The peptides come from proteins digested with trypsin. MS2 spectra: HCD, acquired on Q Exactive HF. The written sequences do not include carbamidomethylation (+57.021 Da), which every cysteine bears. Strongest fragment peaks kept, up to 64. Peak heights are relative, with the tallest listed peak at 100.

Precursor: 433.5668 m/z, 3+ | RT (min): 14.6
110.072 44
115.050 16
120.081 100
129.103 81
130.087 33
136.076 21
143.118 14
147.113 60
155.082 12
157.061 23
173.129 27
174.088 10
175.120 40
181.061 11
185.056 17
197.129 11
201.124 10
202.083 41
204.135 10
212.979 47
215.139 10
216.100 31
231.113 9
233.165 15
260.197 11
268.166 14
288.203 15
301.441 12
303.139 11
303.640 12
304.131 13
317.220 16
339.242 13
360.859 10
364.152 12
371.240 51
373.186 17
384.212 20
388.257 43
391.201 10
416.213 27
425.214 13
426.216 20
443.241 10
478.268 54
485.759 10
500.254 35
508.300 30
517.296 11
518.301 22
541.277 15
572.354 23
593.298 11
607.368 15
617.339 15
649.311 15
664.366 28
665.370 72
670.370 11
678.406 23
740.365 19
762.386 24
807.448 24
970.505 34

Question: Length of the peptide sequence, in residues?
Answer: 11 residues long.

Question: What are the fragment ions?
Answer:
- 175.12: y1 +R
- 371.24: y3 +PV
- 508.30: y4 +H
- 607.37: y5 +V
- 678.41: y6 +A
- 807.45: y7 +E
- 970.51: y8 +Y
- 485.76: y8^2
- 201.12: b2 +IS
- 541.28: y9-NH3^2
- 173.13: a2
- 364.15: YEA internal
- 110.07: Imm-H
- 136.08: Imm-Y

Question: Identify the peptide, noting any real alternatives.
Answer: ISQYEAVHPVR
Match confidence: 0.99
Next best: none

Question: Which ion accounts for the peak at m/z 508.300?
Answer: That's y4 at m/z 508.300, in other words the last 4 residues (HPVR), charge 1+.